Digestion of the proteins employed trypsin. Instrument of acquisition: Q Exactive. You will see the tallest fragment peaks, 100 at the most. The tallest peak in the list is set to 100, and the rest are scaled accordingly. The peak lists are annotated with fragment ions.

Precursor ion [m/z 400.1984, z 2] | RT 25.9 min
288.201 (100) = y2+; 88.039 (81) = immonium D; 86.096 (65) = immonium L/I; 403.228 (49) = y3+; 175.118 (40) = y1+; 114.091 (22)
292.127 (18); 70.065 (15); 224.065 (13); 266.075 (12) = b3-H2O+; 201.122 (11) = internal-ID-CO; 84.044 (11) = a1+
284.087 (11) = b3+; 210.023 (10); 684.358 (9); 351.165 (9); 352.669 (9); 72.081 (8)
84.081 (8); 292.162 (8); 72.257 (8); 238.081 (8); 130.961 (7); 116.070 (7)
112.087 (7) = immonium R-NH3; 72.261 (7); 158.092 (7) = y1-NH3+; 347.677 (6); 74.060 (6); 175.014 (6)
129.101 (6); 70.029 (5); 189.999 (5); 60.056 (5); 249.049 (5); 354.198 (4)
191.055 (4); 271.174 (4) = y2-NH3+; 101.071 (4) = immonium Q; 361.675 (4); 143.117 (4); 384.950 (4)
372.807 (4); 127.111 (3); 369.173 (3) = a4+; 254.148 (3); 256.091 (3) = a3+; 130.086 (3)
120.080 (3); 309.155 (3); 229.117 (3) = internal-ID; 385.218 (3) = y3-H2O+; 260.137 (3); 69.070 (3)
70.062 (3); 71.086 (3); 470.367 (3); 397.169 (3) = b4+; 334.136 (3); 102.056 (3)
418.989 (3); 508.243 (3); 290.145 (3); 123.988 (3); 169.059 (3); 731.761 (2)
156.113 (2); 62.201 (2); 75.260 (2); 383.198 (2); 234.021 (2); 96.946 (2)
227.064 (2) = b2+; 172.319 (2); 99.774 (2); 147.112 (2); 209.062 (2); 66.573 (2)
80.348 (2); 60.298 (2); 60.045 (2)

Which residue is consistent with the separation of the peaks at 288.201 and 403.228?
Difference 115.027, in line with aspartate (D) (residue mass 115.027).

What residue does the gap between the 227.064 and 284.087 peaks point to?
The interval measures 57.023 and matches glycine (G), residue mass 57.021.

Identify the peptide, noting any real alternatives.
1) (-17.03)-QDGIDIR (confidence 0.95)

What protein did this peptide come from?
Diaminopimelate decarboxylase (lysA, A0A0K2G781), residues 226 to 232.

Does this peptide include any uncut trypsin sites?
None present.